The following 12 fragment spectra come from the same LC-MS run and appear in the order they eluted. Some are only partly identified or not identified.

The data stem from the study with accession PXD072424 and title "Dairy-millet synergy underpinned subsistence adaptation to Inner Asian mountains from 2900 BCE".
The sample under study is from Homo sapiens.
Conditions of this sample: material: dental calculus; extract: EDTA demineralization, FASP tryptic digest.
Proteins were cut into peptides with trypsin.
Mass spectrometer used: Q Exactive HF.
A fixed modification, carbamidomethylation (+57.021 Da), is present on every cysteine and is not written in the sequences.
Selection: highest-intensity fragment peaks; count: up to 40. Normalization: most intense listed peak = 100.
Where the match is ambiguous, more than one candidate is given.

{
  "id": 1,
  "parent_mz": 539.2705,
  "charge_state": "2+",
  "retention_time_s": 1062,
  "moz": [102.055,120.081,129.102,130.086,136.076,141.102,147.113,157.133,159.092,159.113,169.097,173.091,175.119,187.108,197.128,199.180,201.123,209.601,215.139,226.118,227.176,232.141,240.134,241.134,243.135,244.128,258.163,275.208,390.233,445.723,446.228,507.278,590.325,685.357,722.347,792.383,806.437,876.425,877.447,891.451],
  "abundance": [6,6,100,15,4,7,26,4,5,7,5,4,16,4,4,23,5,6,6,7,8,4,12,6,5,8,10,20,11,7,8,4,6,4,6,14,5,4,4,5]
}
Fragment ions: 175.12 y1; 232.14 y2; 590.33 y5; 792.38 y7; 891.45 y8; 446.23 y8^2+; 258.16 a2; 102.06 imm. E; 159.09 imm. W
Proposed peptides:
1. WVSN(deam)KTEGR | very strong

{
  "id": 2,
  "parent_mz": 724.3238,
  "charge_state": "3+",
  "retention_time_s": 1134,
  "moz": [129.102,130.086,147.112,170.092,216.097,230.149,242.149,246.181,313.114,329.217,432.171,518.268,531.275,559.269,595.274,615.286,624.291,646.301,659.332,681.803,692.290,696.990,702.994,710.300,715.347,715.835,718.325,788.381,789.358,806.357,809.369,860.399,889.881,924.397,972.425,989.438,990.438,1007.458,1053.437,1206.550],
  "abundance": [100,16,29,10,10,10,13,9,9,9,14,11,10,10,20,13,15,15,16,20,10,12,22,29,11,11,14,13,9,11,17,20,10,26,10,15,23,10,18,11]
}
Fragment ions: 147.11 y1; 809.37 y6; 972.43 b8; 889.88 b14^2+; 129.10 y1-18; 130.09 y1-17; 718.33 parent-17^3+
Proposed peptides:
1. GNCWIINNCKTKCENMK at M+1 | very weak
2. ASGVCARGCLDSAGPW(diox)TMSR | very weak
3. ASGVCARGCLDSAGPWTM(diox)SR | very weak

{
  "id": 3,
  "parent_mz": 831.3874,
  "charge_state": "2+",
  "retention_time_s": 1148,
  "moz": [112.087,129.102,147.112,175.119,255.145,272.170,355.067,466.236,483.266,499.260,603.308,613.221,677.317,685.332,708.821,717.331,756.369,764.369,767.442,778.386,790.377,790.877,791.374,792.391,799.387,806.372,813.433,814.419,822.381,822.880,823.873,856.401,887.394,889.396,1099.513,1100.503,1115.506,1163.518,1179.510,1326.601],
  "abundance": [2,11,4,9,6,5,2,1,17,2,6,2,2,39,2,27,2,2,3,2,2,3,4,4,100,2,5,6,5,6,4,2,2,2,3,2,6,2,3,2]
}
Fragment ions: 175.12 y1; 272.17 y2; 483.27 y4; 1163.52 y9; 717.33 y11^2+; 499.26 b4; 790.38 b6; 1179.51 b9; 255.15 y2-17; 466.24 y4-17; 708.82 y11-17^2+; 822.38 parent-18^2+; 822.88 parent-17^2+; 112.09 imm. R-17
Proposed peptides:
1. LDNRYQPM(diox)EPNPR | strong

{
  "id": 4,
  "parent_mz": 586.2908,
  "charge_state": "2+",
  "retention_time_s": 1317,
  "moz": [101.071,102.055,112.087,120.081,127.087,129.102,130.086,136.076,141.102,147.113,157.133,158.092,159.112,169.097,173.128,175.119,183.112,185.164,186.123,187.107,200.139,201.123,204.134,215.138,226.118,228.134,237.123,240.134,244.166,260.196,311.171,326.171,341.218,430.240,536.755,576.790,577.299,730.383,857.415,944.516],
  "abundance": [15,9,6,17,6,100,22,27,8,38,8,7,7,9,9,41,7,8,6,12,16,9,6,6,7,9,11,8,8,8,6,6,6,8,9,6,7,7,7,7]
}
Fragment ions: 147.11 y1; 857.42 y6; 536.76 y8^2+; 187.11 b2; 129.10 y1-18; 130.09 y1-17; 169.10 b2-18; 159.11 a2; 101.07 imm. Q; 102.06 imm. E; 112.09 imm. R-17; 120.08 imm. F; 136.08 imm. Y
Proposed peptides:
1. VSQN(deam)REYFK | moderate
2. VSQ(deam)NREYFK | very weak

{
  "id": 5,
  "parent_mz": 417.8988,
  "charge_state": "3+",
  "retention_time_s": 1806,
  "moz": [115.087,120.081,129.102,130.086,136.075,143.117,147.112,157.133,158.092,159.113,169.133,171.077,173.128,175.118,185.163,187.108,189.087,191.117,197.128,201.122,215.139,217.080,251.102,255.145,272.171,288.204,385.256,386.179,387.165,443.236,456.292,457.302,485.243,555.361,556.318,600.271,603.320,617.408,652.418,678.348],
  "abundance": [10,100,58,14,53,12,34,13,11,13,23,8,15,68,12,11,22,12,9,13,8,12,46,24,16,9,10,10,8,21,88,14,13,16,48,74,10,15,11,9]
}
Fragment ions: 175.12 y1; 272.17 y2; 385.26 y3; 456.29 y4; 555.36 y5; 652.42 y6; 386.18 b3; 485.24 b4; 600.27 b5; 158.09 y1-17; 255.15 y2-17
Proposed peptides:
1. N(deam)RNVN(deam)PVALPR | weak
2. NRN(deam)VN(deam)PVALPR | weak

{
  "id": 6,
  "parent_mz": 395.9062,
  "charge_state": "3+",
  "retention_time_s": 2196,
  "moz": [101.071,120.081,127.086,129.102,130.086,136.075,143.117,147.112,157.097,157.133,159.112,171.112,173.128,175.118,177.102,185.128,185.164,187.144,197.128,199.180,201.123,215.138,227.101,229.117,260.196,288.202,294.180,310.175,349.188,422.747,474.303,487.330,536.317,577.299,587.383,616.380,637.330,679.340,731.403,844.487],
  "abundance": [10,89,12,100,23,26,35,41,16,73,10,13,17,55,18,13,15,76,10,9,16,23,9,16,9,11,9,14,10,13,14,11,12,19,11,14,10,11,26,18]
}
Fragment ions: 175.12 y1; 288.20 y2; 616.38 y5; 731.40 y6; 844.49 y7; 422.75 y7^2+; 185.16 a2; 101.07 imm. Q
Proposed peptides:
1. IVQIDAEKIR at M+1 | very strong

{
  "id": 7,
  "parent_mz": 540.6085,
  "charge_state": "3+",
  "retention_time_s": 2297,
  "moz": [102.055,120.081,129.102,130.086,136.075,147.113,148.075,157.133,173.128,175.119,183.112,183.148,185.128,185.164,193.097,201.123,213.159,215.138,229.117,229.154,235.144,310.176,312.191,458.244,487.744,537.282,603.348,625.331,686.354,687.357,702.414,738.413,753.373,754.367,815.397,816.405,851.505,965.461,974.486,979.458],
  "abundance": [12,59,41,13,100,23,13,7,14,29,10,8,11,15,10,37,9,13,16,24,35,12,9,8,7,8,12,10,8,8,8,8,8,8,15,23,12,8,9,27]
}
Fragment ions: 147.11 y1; 310.18 y2; 537.28 y9^2+; 753.37 y13^2+; 201.12 b2; 129.10 y1-18; 130.09 y1-17; 183.11 b2-18; 173.13 a2; 185.16 int LV-28; 213.16 int LV; 229.12 int VE; 102.06 imm. E; 120.08 imm. F; 136.08 imm. Y
Proposed peptides:
1. LSGKCFSLVESTYK at M+1 | very weak
2. TVKN(deam)TSRAN(deam)TSPDAR | very weak

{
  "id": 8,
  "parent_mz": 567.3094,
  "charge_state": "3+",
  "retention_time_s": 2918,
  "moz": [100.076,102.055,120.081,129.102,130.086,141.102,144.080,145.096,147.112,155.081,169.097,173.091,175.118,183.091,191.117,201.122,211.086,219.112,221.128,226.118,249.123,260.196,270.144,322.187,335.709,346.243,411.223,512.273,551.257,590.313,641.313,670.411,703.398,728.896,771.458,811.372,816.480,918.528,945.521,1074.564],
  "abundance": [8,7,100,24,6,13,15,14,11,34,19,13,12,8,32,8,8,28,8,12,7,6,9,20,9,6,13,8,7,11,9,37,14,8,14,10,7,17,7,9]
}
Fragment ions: 147.11 y1; 411.22 b4; 512.27 b5; 129.10 y1-18; 130.09 y1-17; 102.06 imm. E
Proposed peptides:
1. IPEATN(deam)RRVWELSK | weak
2. IPEATNRRVWELSK at M+1 | very weak

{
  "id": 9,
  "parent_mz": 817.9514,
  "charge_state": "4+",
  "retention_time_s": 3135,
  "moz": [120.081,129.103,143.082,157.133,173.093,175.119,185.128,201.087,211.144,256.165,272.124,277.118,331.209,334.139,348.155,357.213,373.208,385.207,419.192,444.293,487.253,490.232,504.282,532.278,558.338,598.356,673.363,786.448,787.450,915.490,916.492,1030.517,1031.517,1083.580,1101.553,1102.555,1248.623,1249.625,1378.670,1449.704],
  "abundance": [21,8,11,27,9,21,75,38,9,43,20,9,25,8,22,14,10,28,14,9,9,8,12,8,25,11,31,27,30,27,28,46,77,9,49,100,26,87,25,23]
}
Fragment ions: no ion series assigned
Proposed peptides: unidentified

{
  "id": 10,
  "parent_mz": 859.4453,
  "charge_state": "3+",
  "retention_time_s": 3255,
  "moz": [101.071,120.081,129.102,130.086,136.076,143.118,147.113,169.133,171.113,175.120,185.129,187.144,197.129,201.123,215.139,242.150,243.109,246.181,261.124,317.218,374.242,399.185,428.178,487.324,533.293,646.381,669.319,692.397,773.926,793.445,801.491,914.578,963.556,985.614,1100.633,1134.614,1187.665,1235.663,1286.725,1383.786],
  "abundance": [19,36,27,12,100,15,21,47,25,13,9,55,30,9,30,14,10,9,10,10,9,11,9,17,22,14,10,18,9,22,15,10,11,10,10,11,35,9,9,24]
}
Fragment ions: 147.11 y1; 317.22 y3; 533.29 y5; 646.38 y6; 793.45 y7; 963.56 y9; 1134.61 y11; 1235.66 y12; 215.14 b2; 669.32 b6; 129.10 y1-18; 130.09 y1-17; 197.13 b2-18; 187.14 a2; 374.24 int LFL; 428.18 int QPDS; 101.07 imm. Q; 120.08 imm. F
Proposed peptides:
1. TLNQPDSQLQ(deam)LTTGNGLFLSEGLK at M+1 | weak
2. TLNQPDSQ(deam)LQLTTGNGLFLSEGLK at M+1 | very weak

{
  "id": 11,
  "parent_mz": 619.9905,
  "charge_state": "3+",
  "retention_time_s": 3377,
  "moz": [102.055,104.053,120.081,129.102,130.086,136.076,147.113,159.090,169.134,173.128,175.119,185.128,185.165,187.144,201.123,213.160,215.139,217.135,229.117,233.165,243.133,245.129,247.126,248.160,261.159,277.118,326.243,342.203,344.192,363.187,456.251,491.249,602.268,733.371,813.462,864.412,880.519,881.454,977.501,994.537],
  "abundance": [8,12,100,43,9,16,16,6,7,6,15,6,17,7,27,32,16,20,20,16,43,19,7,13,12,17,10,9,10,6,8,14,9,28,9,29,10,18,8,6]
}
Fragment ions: 147.11 y1; 248.16 y2; 363.19 y3; 491.25 y4; 733.37 y6; 864.41 y7; 977.50 y8; 881.45 b7; 994.54 b8; 129.10 y1-18; 130.09 y1-17; 102.06 imm. E; 104.05 imm. M; 120.08 imm. F
Proposed peptides:
1. FN(deam)KPFVFLMIEQN(deam)TK | strong
2. FN(deam)KPFVFLMIEQ(deam)NTK | very weak

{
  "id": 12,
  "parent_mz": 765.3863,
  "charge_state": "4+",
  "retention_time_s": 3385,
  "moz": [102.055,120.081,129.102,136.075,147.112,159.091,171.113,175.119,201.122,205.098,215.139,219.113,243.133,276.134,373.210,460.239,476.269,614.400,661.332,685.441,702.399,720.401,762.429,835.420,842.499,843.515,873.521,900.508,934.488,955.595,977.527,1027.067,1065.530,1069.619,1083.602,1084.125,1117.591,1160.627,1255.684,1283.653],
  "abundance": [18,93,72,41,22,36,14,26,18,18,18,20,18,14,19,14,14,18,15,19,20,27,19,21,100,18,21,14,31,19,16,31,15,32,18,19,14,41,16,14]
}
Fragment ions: 147.11 y1; 373.21 y3; 460.24 y4; 720.40 y6; 835.42 y7; 934.49 y8; 661.33 b5; 1065.53 b9; 129.10 y1-18; 102.06 imm. E; 120.08 imm. F
Proposed peptides:
1. FRIEDGFSLKEQLQDM(ox)GLVDLFSPEK at M+1 | moderate
2. FRIEDGFSLKEQLQ(deam)DM(ox)GLVDLFSPEK | very weak